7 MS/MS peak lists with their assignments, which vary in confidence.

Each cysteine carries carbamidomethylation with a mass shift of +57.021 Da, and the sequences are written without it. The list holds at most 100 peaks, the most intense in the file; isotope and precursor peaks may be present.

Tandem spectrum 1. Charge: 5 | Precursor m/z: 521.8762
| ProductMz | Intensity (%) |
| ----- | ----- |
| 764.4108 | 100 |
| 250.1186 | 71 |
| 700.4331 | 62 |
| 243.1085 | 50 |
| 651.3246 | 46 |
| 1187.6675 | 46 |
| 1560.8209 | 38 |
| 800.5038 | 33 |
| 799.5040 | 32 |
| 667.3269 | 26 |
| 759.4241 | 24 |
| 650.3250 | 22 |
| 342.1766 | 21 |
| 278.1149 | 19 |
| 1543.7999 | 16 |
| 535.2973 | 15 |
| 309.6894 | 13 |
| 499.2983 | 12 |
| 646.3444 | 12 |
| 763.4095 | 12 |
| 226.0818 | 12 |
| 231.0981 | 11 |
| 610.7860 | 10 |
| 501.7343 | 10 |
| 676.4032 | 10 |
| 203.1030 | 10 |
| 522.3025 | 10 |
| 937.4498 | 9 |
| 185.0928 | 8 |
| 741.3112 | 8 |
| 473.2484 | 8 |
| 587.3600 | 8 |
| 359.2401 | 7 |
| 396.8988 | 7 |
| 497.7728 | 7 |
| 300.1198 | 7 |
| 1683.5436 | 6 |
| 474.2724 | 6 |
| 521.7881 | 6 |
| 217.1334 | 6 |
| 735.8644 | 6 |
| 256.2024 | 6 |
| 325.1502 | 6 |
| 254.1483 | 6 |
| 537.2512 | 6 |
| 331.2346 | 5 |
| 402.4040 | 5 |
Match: LRQTFQEAAPFRDLETAHYALK - 0.60
Fragment ions: 1560.8209 = b13, 1543.7999 = y13-NH3, 499.2983 = b4, 331.2346 = y3

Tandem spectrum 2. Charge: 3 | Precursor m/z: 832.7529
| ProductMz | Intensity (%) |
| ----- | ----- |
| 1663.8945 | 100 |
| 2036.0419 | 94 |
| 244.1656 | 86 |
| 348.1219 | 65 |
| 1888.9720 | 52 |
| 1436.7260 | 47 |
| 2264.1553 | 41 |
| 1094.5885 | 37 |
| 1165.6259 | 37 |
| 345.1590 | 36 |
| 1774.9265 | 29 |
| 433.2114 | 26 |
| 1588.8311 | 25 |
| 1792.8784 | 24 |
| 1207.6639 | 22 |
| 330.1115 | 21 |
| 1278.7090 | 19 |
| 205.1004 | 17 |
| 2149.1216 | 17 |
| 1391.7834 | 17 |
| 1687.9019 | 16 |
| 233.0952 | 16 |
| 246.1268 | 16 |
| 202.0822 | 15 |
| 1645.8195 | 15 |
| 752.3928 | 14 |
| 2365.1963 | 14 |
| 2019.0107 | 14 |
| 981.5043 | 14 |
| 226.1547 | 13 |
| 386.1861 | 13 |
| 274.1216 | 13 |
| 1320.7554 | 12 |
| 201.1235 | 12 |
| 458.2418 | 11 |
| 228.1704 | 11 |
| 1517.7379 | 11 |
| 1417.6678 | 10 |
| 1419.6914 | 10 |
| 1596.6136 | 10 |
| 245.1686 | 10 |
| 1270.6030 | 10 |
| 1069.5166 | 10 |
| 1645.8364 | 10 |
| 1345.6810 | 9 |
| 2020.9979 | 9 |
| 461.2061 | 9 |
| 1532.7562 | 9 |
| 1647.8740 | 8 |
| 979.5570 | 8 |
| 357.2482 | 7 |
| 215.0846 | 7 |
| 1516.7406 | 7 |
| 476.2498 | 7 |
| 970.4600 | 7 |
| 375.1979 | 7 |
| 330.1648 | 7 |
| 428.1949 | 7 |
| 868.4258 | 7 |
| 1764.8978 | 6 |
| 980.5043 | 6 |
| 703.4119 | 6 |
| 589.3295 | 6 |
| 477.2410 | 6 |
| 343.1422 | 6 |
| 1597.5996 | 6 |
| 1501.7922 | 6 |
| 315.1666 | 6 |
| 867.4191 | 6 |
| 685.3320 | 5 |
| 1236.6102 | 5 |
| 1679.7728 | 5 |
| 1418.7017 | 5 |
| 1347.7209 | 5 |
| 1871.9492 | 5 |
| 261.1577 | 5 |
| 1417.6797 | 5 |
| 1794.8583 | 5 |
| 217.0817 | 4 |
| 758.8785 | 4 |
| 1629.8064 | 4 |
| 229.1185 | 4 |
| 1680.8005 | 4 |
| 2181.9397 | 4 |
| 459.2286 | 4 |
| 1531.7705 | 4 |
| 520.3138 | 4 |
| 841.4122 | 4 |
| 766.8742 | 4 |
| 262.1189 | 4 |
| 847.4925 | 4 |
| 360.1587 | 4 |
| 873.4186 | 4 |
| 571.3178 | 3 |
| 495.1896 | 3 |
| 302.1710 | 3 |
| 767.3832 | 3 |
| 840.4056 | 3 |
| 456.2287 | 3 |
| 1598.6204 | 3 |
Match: MTDIFNSVSSQRPADVEVYIPK - 0.99
Modifications: none | Error: +0.1 ppm | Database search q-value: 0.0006 | Species: Nematostella vectensis
Fragment ions: 2036.0419 = y18, 244.1656 = y2, 348.1219 = b3, 1888.9720 = y17, 2264.1553 = y20, 1774.9265 = y16, 433.2114 = a4, 1588.8311 = y14, 330.1115 = b3-H2O, 205.1004 = a2, 2149.1216 = y19, 1687.9019 = y15, 233.0952 = b2, 202.0822 = NS internal, 2365.1963 = y21, 2019.0107 = y18-NH3, 226.1547 = y2-H2O, 201.1235 = DI-CO internal, 245.1686 = y2 M+1, 461.2061 = b4, 357.2482 = y3, 215.0846 = b2-H2O, 330.1648 = TDI internal, 1501.7922 = y13, 1871.9492 = y17-NH3, 261.1577 = IF internal, 217.0817 = TD internal, 229.1185 = DI internal, 459.2286 = SSQR internal, 520.3138 = y4, 262.1189 = FN internal, 847.4925 = y7

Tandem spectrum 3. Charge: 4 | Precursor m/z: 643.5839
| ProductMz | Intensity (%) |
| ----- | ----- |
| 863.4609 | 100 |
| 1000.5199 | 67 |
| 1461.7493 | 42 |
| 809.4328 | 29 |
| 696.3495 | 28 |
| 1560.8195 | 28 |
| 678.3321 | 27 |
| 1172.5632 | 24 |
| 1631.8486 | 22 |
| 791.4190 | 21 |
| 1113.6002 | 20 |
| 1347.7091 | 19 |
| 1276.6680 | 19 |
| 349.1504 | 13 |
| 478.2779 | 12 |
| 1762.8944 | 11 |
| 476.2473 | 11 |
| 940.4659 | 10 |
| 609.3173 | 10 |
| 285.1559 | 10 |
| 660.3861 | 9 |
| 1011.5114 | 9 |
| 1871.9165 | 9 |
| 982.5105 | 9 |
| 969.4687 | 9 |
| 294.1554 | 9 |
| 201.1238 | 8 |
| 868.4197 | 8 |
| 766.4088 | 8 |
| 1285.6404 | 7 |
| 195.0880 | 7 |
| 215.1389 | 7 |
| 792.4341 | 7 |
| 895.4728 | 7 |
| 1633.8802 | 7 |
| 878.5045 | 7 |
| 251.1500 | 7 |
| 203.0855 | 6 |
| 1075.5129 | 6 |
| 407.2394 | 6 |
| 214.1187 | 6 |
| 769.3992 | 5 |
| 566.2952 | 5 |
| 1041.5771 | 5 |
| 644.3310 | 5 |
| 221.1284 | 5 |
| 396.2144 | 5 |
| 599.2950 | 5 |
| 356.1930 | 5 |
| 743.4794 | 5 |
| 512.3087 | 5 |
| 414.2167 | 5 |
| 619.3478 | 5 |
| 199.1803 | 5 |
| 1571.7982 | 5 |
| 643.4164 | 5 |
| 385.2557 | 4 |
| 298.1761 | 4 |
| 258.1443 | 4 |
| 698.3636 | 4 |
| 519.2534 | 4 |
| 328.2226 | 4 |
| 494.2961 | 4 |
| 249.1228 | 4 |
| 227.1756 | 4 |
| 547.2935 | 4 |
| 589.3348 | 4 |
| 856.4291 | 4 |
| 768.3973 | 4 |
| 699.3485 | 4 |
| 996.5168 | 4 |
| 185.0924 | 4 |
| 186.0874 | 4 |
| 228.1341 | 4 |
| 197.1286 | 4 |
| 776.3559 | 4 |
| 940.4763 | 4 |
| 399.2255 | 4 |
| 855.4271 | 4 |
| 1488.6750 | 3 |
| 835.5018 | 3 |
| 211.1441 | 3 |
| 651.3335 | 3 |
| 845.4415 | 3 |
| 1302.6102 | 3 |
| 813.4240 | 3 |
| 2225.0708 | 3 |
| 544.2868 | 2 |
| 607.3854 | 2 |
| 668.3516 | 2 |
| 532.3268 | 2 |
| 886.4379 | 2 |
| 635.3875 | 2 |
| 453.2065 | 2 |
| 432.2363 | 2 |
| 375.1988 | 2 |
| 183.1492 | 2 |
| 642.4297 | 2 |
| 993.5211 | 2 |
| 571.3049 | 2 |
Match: GHVLAMSLMAVNAYIHPSILYDR - 0.98
Modifications: none | Error: -2.8 ppm | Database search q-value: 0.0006 | Species: Nematostella vectensis
Fragment ions: 863.4609 = y7, 1000.5199 = y8, 1461.7493 = y12, 809.4328 = b8, 696.3495 = b7, 1560.8195 = y13, 678.3321 = b7-H2O, 1631.8486 = y14, 791.4190 = b8-H2O, 1113.6002 = y9, 1347.7091 = y11, 1276.6680 = y10, 349.1504 = NAY internal, 478.2779 = b5, 1762.8944 = y15, 609.3173 = b6, 285.1559 = AVN internal, 1011.5114 = b10, 982.5105 = y8-H2O, 294.1554 = b3, 201.1238 = SL internal, 766.4088 = y6, 195.0880 = b2, 251.1500 = IH internal, 203.0855 = AM internal, 407.2394 = b4, 214.1187 = VN internal, 566.2952 = y4, 396.2144 = b8-H2O++, 356.1930 = AVNA internal, 414.2167 = YIH internal, 199.1803 = IL-CO internal, 1571.7982 = b15, 298.1761 = PSI internal, 227.1756 = IL internal, 185.0924 = PS internal, 186.0874 = NA internal, 940.4763 = b9, 845.4415 = y7-H2O, 668.3516 = a7, 453.2065 = y3, 432.2363 = y7++, 375.1988 = y6-NH3++

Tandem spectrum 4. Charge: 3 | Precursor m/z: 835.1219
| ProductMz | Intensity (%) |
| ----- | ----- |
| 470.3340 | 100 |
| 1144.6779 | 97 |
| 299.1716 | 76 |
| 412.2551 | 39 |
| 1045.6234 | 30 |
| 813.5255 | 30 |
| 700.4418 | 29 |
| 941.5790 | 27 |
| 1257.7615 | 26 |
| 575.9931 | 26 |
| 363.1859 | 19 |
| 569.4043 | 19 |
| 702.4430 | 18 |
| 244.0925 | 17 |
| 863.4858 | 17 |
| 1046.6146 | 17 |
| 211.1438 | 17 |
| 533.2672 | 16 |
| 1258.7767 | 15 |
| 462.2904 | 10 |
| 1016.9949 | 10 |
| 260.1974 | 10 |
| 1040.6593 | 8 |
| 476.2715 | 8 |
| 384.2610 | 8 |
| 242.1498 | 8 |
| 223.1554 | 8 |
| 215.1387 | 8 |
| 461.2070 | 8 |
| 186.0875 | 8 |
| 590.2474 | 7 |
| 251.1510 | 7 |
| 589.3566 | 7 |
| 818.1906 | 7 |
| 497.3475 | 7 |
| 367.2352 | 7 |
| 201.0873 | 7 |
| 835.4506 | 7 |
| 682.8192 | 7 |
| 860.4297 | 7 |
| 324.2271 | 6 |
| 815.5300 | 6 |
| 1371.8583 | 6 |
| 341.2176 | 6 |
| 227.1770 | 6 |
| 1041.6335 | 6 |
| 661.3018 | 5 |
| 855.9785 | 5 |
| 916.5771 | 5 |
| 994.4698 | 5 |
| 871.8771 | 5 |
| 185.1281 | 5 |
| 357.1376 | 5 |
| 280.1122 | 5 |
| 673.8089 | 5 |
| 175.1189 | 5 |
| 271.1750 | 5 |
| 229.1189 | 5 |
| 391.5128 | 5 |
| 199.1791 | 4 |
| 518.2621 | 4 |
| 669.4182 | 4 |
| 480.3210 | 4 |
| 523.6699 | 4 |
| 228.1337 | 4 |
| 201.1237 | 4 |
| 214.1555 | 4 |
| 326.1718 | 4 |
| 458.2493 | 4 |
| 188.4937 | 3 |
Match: ELKEGFAPYAEEVVQLMVPLLK - 0.90
Modifications: none | Error: -0.2 ppm | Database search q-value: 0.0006 | Species: Nematostella vectensis
Fragment ions: 470.3340 = y4, 813.5255 = y7, 700.4418 = y6, 941.5790 = y8, 569.4043 = y5, 260.1974 = y2, 1040.6593 = y9, 215.1387 = a2, 461.2070 = PYAE internal, 590.2474 = PYAEE internal, 682.8192 = b12++, 324.2271 = PLL internal, 341.2176 = VQL internal, 855.9785 = y15-H2O++, 673.8089 = b12-H2O++, 518.2621 = b9++

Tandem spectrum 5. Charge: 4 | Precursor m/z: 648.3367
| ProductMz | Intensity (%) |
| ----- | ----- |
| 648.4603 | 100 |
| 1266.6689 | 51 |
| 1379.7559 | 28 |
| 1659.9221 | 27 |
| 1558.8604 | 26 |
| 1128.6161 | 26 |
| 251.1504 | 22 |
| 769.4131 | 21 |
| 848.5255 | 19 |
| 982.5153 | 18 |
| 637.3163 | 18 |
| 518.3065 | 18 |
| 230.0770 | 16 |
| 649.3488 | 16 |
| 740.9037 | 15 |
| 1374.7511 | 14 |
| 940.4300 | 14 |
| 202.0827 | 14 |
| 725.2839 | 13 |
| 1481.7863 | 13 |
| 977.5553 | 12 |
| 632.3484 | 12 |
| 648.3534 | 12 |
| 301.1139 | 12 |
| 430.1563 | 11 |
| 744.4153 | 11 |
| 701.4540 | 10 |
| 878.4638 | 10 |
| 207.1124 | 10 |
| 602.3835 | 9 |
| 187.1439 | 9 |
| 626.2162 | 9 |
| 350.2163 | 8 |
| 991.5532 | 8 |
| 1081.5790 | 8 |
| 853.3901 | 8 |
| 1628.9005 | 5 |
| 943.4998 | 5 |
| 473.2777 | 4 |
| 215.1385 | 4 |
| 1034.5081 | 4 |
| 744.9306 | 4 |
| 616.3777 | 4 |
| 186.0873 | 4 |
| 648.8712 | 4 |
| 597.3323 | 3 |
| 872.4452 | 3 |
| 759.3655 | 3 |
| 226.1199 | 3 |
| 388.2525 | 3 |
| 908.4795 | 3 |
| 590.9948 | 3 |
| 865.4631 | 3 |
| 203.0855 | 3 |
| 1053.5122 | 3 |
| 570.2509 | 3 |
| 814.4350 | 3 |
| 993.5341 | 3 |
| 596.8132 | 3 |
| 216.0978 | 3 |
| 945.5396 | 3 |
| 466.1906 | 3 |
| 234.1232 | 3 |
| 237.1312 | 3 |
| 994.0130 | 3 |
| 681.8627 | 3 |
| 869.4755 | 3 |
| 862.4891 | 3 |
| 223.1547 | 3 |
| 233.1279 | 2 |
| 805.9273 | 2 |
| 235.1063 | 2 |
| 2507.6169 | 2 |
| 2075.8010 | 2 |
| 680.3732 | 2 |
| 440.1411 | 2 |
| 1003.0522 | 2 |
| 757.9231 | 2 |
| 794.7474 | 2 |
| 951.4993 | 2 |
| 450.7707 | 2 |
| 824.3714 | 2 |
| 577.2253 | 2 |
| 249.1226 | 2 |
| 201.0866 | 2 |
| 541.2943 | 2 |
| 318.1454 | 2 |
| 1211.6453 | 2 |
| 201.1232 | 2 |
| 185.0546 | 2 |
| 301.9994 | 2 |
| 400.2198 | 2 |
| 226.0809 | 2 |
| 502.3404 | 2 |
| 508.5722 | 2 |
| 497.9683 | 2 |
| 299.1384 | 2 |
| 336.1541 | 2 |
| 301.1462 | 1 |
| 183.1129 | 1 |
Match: NSDGTLTNQTALFVHLFDNLNKK - 0.99
Modifications: none | Error: -0.4 ppm | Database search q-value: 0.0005 | Species: Nematostella vectensis
Fragment ions: 1659.9221 = y14, 1558.8604 = y13, 1128.6161 = y9, 1374.7511 = y11, 202.0827 = b2, 744.4153 = y12++, 878.4638 = y7, 350.2163 = VHL internal, 991.5532 = y8, 616.3777 = y5, 203.0855 = b2 M+1, 570.2509 = b6-H2O, 993.5341 = y17-NH3++, 951.4993 = y16++, 185.0546 = b2-NH3, 502.3404 = y4

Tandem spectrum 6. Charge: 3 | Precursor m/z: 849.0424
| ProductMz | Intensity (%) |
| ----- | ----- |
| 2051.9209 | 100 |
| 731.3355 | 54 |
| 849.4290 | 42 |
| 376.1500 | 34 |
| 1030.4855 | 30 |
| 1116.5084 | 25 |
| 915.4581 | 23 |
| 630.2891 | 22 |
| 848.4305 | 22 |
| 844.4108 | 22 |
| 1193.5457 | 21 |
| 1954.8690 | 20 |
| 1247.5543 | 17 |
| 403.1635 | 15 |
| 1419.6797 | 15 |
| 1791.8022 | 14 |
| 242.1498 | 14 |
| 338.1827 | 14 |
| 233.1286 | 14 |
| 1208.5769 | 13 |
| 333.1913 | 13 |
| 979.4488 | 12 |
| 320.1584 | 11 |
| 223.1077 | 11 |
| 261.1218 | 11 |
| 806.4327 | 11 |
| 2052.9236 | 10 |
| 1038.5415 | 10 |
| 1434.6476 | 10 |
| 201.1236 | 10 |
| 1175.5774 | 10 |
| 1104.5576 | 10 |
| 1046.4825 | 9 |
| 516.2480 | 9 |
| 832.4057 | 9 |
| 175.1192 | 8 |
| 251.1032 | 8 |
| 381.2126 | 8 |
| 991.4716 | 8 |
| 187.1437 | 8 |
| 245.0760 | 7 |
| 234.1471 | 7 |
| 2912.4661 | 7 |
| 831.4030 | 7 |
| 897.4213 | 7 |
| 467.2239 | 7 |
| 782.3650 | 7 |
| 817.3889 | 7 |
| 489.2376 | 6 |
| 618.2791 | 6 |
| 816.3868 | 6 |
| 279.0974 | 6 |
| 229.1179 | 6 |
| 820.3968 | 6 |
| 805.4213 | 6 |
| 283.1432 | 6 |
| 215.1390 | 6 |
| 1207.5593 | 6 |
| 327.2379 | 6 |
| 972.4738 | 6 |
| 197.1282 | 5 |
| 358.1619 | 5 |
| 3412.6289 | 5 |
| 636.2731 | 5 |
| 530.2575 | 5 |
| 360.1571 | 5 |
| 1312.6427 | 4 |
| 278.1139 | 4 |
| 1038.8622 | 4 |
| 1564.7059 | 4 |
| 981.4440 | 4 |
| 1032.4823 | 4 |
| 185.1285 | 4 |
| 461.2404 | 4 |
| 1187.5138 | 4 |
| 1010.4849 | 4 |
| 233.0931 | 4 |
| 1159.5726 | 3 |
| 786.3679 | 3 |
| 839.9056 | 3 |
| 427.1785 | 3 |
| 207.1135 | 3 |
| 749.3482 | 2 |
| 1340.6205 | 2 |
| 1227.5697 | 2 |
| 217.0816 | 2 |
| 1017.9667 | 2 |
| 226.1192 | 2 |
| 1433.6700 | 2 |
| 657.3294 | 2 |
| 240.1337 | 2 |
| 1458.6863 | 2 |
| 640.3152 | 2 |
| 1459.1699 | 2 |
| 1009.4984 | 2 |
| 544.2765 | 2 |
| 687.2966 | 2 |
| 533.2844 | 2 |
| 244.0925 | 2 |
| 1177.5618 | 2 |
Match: TAFYSTFNADSFYDALTYEYR - 0.99
Modifications: none | Error: -2.7 ppm | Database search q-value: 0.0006 | Species: Nematostella vectensis
Fragment ions: 731.3355 = y5, 1030.4855 = y8, 915.4581 = y7, 630.2891 = y4, 1193.5457 = y9, 338.1827 = y2, 320.1584 = b3, 175.1192 = y1, 467.2239 = y3, 1187.5138 = b11-H2O, 1340.6205 = y10

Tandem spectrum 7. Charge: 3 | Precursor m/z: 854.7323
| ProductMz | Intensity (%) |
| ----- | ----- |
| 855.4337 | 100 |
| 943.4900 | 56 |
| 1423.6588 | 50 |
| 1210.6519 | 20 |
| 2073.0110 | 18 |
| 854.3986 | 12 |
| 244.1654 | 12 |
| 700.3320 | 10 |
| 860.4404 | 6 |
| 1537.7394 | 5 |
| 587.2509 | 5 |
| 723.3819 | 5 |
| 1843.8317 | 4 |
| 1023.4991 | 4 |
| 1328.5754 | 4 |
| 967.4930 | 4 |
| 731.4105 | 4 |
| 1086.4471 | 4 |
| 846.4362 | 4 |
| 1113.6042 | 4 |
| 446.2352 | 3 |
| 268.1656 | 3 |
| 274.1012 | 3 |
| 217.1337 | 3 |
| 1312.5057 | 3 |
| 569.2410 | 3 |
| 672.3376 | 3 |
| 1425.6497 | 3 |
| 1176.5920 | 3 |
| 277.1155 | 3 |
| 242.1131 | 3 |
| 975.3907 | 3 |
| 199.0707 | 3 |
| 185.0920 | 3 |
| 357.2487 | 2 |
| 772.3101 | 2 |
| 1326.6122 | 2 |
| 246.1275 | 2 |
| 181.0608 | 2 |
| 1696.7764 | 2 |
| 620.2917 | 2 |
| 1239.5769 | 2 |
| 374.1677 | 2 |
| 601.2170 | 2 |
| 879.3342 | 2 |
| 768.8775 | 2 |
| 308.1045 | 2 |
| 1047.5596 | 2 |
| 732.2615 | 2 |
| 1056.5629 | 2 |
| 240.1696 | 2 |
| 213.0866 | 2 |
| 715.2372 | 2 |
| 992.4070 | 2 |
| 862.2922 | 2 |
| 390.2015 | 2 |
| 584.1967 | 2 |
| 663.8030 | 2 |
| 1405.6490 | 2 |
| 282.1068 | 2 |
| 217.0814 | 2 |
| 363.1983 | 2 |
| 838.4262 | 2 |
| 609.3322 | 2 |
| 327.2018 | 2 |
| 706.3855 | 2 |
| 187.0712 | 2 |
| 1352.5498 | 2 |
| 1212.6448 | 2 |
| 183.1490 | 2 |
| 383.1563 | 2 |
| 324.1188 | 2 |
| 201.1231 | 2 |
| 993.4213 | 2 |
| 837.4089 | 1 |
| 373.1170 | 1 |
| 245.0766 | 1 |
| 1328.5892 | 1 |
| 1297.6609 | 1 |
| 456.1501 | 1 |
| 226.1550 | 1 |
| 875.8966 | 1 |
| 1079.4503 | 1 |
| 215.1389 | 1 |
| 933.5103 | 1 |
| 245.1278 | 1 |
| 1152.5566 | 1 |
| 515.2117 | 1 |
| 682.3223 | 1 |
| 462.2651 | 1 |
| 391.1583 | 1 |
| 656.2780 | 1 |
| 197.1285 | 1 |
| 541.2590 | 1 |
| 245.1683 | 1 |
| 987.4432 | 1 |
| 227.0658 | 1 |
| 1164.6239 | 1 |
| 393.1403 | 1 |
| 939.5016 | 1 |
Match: DGEGNQMFLSGESPGLPDCTLLPK - 0.98
Modifications: only the fixed ones | Error: -1.1 ppm | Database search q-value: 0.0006 | Species: Nematostella vectensis
Fragment ions: 943.4900 = y8, 1210.6519 = y11, 2073.0110 = y19-NH3, 244.1654 = y2, 700.3320 = PDCTLL internal, 587.2509 = PDCTL internal, 731.4105 = y6, 846.4362 = y7, 1113.6042 = y10, 268.1656 = PGL internal, 274.1012 = a3, 242.1131 = SPG internal, 975.3907 = b9-NH3, 357.2487 = y3, 601.2170 = b6, 879.3342 = b8, 732.2615 = b7, 1056.5629 = y9, 715.2372 = b7-NH3, 992.4070 = b9, 862.2922 = b8-NH3, 584.1967 = b6-NH3, 1352.5498 = b13, 373.1170 = PDC internal, 1297.6609 = y12, 226.1550 = y2-H2O, 1079.4503 = b10, 245.1683 = y2 M+1

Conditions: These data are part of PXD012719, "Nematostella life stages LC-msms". Sample from Nematostella vectensis. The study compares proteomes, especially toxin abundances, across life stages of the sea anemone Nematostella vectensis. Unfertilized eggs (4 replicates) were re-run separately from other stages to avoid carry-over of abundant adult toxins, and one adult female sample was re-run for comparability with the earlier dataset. Proteins were subjected to digestion with trypsin. Note that the instrument was Q Exactive. The peak lists were processed by MaxQuant, which moves fragments of known charge to their 1+ m/z.